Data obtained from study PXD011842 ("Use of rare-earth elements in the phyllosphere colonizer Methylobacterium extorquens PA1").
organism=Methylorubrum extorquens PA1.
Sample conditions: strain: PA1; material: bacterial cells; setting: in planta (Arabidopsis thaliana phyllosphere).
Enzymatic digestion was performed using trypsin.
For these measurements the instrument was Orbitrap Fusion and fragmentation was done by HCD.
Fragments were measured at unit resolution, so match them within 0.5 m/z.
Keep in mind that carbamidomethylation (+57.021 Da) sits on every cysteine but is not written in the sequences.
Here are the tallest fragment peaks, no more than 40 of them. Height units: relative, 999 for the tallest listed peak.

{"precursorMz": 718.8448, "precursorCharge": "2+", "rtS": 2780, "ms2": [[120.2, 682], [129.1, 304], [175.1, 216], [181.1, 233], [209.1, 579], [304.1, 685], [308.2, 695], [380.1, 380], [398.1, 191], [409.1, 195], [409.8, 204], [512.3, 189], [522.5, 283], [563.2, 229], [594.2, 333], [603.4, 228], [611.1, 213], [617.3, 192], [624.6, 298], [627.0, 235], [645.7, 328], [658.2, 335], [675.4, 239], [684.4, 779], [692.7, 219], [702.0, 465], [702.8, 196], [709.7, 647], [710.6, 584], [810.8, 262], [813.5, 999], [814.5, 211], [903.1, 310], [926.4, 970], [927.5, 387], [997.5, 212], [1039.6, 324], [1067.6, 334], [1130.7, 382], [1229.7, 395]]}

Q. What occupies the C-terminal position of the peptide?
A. Arginine (R).

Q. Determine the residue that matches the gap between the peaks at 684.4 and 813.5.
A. Difference 129.1, in line with glutamate (E) (residue mass 129.0).

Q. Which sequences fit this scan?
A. YSFLIEGHADER
Probability correct: 99%

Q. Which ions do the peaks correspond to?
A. 813.5 y7, 926.4 y8, 684.4 y6, 304.1 y2, 120.2 Imm-F, 709.7 parent-H2O 2+, 927.5 y8 iso1, 380.1 b3-H2O, 594.2 y10 2+, 1039.6 y9, 624.6 b5, 175.1 y1, 814.5 y7 iso1, 398.1 b3

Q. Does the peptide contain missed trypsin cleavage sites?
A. No, none.